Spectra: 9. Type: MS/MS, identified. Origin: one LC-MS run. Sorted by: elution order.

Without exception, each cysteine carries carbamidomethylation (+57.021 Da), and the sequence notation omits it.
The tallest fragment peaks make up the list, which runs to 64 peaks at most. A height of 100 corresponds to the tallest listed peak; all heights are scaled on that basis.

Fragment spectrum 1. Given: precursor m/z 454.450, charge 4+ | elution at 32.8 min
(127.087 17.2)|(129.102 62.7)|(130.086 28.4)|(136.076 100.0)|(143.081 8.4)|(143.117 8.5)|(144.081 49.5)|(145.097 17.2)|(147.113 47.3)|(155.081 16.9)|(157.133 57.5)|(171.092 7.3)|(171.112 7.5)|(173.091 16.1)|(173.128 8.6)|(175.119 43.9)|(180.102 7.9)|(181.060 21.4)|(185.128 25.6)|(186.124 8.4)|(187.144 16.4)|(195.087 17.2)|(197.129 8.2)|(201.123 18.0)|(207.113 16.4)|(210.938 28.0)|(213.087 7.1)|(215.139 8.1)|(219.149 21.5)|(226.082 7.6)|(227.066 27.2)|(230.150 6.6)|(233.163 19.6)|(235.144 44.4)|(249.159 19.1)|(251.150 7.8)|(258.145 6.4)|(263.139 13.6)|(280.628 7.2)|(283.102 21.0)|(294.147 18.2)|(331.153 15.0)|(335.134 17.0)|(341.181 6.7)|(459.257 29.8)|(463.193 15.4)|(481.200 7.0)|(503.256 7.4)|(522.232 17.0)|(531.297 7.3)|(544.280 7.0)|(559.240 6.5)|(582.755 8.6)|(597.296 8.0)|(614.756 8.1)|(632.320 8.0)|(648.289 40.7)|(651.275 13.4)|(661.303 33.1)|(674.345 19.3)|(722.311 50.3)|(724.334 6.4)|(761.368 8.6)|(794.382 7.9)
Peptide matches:
#1 QDGPTAQGHFDTHEM[Oxidation]K [probable, 90%]
Assignments:
129.102  y1-H2O
130.086  y1-NH3
147.113  y1
226.082  b2-H2O
227.066  b2-NH3
230.150  y2-CH4SO
280.628  y4++
283.102  b3-H2O
294.147  y2
331.153  y5++
481.200  b5-H2O
559.240  y9++
597.296  y5-CH4SO
614.756  y10-NH3++
661.303  y5

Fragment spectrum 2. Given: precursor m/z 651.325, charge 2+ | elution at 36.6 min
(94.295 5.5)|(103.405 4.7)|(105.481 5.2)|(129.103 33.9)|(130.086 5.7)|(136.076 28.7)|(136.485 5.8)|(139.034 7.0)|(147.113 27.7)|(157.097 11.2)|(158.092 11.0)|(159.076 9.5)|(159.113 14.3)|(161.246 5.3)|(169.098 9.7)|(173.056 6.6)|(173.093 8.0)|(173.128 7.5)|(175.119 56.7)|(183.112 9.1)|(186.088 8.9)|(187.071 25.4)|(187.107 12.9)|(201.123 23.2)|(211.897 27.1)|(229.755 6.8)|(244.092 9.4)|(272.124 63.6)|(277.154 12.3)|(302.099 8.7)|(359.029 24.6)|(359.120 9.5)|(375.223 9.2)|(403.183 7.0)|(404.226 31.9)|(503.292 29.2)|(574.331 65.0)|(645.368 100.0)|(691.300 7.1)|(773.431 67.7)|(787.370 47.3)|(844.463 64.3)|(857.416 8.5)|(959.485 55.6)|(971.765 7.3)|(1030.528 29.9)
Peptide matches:
#1 VGDADAQAAVTQR [secure, 99%]
Assignments:
129.103  a2
157.097  b2
158.092  y1-NH3
159.076  int. DA-CO
173.056  int. GD
173.128  int. VT-CO
175.119  y1
183.112  int. VT-H2O
187.071  int. DA
201.123  int. VT
244.092  int. GDA
272.124  b3
302.099  int. DAD
359.120  int. GDAD
404.226  y3
503.292  y4
574.331  y5
645.368  y6
773.431  y7
844.463  y8
959.485  y9
1030.528  y10

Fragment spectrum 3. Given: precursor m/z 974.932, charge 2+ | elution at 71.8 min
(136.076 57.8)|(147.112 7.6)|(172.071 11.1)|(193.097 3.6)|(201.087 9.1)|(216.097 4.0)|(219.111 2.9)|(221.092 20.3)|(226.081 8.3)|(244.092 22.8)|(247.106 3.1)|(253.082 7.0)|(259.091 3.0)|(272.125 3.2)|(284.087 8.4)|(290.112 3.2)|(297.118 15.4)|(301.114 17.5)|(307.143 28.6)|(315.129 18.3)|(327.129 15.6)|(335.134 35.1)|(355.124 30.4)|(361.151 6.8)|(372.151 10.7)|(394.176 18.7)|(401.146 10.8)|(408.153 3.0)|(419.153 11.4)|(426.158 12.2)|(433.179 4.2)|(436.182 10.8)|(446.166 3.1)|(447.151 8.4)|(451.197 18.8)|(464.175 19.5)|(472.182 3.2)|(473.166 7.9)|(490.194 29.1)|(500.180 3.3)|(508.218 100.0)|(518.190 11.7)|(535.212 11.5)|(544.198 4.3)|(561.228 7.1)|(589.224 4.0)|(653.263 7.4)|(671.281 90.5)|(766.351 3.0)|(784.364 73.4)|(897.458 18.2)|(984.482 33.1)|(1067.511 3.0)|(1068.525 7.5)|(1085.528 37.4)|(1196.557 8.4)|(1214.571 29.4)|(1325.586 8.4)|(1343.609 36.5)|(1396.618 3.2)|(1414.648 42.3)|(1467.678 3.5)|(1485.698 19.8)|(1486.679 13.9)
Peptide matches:
#1 YGNEAAEETSILYGGSCK [secure, 99%]
Assignments:
136.076  Imm-Y
147.112  y1
172.071  int. GN
193.097  a2
201.087  int. EA
216.097  int. NE-CO
221.092  b2
226.081  int. NE-H2O
244.092  int. NE
259.091  int. EE
272.125  int. EAA
297.118  int. NEA-H2O
301.114  int. GNE
307.143  y2
315.129  int. NEA
335.134  b3
372.151  int. GNEA
394.176  y3
433.179  y4-H2O
436.182  a4
446.166  b4-H2O
447.151  b4-NH3
451.197  y4
464.175  b4
508.218  y5
518.190  b5-NH3
535.212  b5
589.224  b6-NH3
671.281  y6
766.351  y7-H2O
784.364  y7
897.458  y8
984.482  y9
1067.511  y10-H2O
1085.528  y10
1196.557  y11-H2O
1214.571  y11
1343.609  y12
1414.648  y13
1467.678  y14-H2O
1485.698  y14
1486.679  y14 isotope

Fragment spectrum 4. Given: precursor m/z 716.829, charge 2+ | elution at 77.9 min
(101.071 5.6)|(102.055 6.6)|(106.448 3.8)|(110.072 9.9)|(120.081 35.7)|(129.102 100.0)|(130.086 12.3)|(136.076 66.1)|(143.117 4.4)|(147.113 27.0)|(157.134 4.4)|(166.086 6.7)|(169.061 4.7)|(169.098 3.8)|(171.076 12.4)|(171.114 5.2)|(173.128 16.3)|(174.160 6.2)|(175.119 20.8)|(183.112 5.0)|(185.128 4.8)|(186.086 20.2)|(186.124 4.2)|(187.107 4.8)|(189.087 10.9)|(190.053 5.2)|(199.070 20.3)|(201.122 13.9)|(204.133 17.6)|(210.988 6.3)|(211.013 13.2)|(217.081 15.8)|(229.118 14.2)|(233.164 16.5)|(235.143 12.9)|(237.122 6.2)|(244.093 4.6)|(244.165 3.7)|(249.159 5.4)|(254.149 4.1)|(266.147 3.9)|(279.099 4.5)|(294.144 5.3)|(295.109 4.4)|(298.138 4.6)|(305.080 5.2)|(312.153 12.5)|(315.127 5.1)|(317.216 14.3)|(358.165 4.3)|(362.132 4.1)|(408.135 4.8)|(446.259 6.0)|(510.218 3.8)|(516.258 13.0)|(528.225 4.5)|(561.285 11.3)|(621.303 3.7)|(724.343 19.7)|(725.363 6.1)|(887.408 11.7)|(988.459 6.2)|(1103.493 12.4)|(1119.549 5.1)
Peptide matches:
#1 ESLDTYYDELGK [secure, 99%]
Assignments:
102.055  a1
129.102  y1-H2O
130.086  y1-NH3
136.076  Imm-Y
147.113  y1
186.124  y2-H2O
187.107  y2-NH3
189.087  a2
199.070  b2-H2O
204.133  y2
217.081  b2
312.153  b3-H2O
317.216  y3
358.165  int. DEL
408.135  int. YDE
446.259  y4
528.225  b5-H2O
561.285  y5
724.343  y6
887.408  y7
988.459  y8
1103.493  y9

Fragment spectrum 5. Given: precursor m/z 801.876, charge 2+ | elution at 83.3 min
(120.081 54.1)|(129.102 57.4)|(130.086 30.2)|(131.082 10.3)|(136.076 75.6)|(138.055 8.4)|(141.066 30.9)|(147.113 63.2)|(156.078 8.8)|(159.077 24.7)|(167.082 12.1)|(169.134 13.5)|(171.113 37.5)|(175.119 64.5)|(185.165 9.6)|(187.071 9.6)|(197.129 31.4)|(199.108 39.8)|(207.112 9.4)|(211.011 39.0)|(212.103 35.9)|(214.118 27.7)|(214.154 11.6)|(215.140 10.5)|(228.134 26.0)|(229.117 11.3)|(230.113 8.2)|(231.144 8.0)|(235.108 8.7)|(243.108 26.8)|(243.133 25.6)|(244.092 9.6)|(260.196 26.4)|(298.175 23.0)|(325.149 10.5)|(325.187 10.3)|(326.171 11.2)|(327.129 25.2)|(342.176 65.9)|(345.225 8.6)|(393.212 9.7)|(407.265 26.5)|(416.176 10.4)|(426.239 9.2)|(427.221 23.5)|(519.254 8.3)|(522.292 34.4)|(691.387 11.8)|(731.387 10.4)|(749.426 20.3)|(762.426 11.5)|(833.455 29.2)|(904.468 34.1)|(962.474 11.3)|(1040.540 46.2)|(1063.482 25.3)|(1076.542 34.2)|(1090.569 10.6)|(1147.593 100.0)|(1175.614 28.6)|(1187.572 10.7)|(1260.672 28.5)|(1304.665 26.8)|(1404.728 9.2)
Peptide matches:
#1 GTADAM[Oxidation]YQNIDFLK [secure, 99%]
Assignments:
120.081  Imm-F
129.102  y1-H2O
130.086  y1-NH3
131.082  a2
136.076  Imm-Y
141.066  b2-H2O
147.113  y1
159.077  b2
212.103  b3-H2O
230.113  b3
260.196  y2
327.129  b4-H2O
407.265  y3
416.176  b5
519.254  int. YQNI
522.292  y4
749.426  y6
1040.540  y8
1187.572  y9

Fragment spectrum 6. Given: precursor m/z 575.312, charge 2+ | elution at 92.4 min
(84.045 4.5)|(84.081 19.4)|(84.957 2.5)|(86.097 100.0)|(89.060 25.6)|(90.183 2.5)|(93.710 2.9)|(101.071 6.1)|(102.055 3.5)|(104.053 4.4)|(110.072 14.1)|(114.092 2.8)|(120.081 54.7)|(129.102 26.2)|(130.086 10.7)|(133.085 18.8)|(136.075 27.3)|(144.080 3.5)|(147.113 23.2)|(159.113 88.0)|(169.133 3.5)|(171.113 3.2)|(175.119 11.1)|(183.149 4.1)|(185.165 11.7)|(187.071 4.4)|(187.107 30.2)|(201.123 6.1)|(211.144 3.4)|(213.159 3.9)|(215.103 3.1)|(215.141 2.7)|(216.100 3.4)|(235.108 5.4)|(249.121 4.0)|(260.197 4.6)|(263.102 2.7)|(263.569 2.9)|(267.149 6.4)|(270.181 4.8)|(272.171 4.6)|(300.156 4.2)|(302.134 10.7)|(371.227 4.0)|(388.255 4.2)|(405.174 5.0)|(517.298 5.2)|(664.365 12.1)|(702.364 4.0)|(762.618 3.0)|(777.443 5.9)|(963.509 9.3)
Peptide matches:
#1 SVDALFEQLK [secure, 99%]
Assignments:
84.045  Imm-E-H2O
84.081  Imm-K-NH3
86.097  Imm-L/I
101.071  Imm-Q
102.055  Imm-E
120.081  Imm-F
129.102  y1-H2O
130.086  y1-NH3
147.113  y1
159.113  a2
187.071  int. DA
187.107  b2
215.103  int. VD
260.197  y2
300.156  int. DAL
302.134  b3
371.227  y3-NH3
388.255  y3
405.174  int. FEQ
517.298  y4
664.365  y5
777.443  y6
963.509  y8

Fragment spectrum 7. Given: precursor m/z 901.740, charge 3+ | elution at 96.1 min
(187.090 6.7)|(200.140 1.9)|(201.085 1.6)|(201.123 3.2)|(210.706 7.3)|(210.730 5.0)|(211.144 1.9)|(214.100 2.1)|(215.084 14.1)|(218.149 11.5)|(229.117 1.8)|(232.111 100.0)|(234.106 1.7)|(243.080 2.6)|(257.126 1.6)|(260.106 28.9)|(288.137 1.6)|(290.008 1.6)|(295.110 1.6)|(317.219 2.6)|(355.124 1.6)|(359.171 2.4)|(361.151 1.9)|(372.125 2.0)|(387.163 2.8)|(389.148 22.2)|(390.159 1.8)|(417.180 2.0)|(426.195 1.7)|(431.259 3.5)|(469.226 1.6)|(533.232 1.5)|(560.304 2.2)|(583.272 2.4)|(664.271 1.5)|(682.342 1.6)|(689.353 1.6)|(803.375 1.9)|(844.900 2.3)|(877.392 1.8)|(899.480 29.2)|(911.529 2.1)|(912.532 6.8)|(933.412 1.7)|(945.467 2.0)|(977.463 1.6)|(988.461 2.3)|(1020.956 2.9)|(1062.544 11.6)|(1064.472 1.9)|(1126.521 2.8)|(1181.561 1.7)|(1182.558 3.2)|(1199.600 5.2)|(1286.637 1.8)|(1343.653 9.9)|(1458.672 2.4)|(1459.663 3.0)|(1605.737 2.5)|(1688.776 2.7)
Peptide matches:
#1 CVEAGFSSIM[Oxidation]FDGSHYPIEENVAK [secure, 99%]
Assignments:
200.140  y2-H2O
201.085  int. EA
201.123  y2-NH3
211.144  int. PI
218.149  y2
229.117  int. VE
232.111  a2
260.106  b2
295.110  int. M[Oxidation]F
317.219  y3
361.151  a3
389.148  b3
390.159  b3 isotope
431.259  y4
469.226  int. PIEE
560.304  y5
583.272  int. PIEEN
664.271  b6
682.342  int. PIEENV
689.353  y6
803.375  y14++
899.480  y8
1062.544  y9
1182.558  y10-NH3
1199.600  y10
1286.637  y11
1343.653  y12
1458.672  y13
1459.663  y13 isotope
1605.737  y14
1688.776  y15-CH4SO

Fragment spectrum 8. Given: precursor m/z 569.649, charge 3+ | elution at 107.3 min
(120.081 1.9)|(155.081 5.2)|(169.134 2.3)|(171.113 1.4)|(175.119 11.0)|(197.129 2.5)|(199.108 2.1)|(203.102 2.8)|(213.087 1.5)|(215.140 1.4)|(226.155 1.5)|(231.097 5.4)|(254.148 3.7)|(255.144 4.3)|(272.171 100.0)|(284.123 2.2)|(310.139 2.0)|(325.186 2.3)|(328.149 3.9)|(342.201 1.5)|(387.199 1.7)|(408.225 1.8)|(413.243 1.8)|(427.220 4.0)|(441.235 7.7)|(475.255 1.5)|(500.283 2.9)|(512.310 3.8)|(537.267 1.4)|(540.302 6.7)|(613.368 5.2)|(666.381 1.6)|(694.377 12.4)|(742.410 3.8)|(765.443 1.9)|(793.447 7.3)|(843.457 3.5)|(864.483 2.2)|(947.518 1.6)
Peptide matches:
#1 VPTELPGVATEILDPR [secure, 99%]
Assignments:
155.081  int. PG
169.134  a2
171.113  int. VA
175.119  y1
197.129  b2
199.108  int. PT
203.102  int. TE-CO
213.087  int. DP
231.097  int. TE
254.148  int. PGV
255.144  y2-NH3
272.171  y2
310.139  int. PTE-H2O
325.186  int. PGVA
328.149  int. PTE
342.201  int. ILD
387.199  y3
427.220  b4
441.235  int. PTEL
500.283  y4
512.310  a5
540.302  b5
613.368  y5
666.381  a7
694.377  b7
742.410  y6
765.443  a8
793.447  b8
843.457  y7
864.483  b9
947.518  b10-H2O

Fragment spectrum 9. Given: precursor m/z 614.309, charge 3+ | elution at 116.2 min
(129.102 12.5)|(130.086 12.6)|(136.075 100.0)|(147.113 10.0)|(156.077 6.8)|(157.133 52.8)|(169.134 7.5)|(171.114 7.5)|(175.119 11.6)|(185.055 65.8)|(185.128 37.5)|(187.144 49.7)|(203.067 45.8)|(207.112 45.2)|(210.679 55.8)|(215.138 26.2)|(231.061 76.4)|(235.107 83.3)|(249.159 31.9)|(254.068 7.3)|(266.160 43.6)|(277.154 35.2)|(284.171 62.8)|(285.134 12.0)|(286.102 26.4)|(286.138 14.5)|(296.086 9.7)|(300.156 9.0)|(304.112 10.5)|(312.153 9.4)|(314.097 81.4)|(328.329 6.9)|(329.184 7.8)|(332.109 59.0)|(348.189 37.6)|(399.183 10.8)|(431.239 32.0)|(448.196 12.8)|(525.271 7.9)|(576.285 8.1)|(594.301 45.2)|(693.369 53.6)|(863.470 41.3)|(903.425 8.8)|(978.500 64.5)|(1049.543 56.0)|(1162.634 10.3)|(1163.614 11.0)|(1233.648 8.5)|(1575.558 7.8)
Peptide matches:
#1 DDTLYALADGIVYFHK [secure, 99%]
Assignments:
129.102  y1-H2O
130.086  y1-NH3
136.075  Imm-Y
147.113  y1
157.133  int. AL-CO
171.114  int. GI
185.128  int. AL
187.144  int. TL-CO
203.067  a2
207.112  int. YA-CO
215.138  int. TL
231.061  b2
235.107  int. YA
249.159  int. LY-CO
266.160  y2-H2O
277.154  int. LY
284.171  y2
285.134  int. FH
286.138  int. DGI
300.156  int. LAD
304.112  a3
314.097  b3-H2O
332.109  b3
348.189  int. LYA
431.239  y3
448.196  int. YFH
525.271  y9++
576.285  y4-H2O
594.301  y4
693.369  y5
863.470  y7
978.500  y8
1049.543  y9
1162.634  y10
1233.648  y11

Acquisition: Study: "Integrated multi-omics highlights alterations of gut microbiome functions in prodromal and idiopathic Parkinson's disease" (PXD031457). The sample: organism: human gut metagenome; material: feces. Protein digestion was performed with trypsin. For these measurements the instrument was Q Exactive HF.